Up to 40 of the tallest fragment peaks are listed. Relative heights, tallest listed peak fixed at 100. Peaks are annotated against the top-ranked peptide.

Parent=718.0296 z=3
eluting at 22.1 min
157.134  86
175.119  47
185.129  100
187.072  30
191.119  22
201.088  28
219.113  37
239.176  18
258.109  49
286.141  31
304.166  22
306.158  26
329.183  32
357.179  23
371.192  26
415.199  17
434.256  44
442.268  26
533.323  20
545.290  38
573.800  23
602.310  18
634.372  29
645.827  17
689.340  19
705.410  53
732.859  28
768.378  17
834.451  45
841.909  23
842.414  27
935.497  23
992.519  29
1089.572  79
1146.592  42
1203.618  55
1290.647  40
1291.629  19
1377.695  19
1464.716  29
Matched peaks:
* 175.119 = y1+ +R
* 306.158 = y2+ +M
* 434.256 = y3+ +K
* 533.323 = y4+ +V
* 634.372 = y5+ +T
* 705.410 = y6+ +A
* 834.451 = y7+ +E
* 935.497 = y8+ +T
* 992.519 = y9+ +G
* 1089.572 = y10+ +P
* 545.290 = y10++
* 1146.592 = y11+ +G
* 573.800 = y11++
* 1203.618 = y12+ +G
* 602.310 = y12++
* 1290.647 = y13+ +S
* 645.827 = y13++
* 689.340 = y14++ +S
* 1464.716 = y15+ +S
* 732.859 = y15++
* 768.378 = y16++ +A
* 841.909 = y17++ +F
* 185.129 = b2+ +LA
* 371.192 = b4+ +EG
* 157.134 = a2+
* 187.072 = int EG
* 191.119 = int FA-CO
* 201.088 = int AE
* 219.113 = int FA
* 258.109 = int AEG
* 286.141 = int EGV
* 304.166 = int GVF
* 357.179 = int AEGV
* 842.414 = y17++ isotope
Interpretation: LAEGVFASSSGGPGTEATVKMR, probability 99%
Modifications: none
Formula: C91H150N26O32S
Calculated monoisotopic mass: 2151.0630 Da
Error: +1.8 ppm
Intensity explained: 90%
Neutral mass: 2151.067 Da
Stretches of unproven order: L1-A2, E3-G4

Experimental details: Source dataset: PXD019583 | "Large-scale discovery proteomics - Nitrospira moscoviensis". Origin (species): Nitrospira moscoviensis. Protease for the digest: trypsin. The mass spectrometer used for acquisition was Q Exactive.